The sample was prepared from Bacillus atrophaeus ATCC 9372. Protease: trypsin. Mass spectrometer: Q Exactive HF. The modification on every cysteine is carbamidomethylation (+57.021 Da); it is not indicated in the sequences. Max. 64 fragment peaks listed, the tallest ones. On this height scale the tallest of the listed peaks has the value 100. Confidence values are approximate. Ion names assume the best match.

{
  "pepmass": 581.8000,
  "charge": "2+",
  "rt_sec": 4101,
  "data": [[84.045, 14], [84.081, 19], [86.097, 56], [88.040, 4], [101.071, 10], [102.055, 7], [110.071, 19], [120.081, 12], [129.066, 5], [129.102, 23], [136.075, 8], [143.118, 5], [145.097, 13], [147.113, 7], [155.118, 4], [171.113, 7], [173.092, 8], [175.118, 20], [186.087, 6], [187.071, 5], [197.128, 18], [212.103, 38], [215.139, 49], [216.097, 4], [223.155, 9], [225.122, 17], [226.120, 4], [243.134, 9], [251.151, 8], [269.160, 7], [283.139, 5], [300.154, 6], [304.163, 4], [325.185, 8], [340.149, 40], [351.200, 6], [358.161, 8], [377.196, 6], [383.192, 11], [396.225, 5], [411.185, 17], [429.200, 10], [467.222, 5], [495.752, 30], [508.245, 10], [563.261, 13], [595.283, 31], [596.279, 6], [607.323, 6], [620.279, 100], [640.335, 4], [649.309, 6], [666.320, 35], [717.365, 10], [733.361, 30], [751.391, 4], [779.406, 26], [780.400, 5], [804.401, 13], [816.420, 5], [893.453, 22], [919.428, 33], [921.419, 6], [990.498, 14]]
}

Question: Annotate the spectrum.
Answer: 175.118 (y1 +R); 304.163 (y2 +E); 508.245 (y4 +FG); 595.283 (y5 +S); 666.320 (y6 +A); 779.406 (y7 +L); 893.453 (y8 +N); 990.498 (y9 +P); 495.752 (y9^2); 173.092 (b2 +TA); 145.097 (a2); 283.139 (int(APN)); 325.185 (int(PNL)); 396.225 (int(APNL)); 84.045 (imm(E-H2O)); 86.097 (imm(L/I)); 102.055 (imm(E)); 120.081 (imm(F))

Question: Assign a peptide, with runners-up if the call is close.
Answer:
1. TAPNLASFGER: high

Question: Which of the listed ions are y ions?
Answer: y1, y2, y4, y5, y6, y7, y8 and y9.

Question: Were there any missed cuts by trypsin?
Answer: None were missed.

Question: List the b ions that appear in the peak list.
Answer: b2.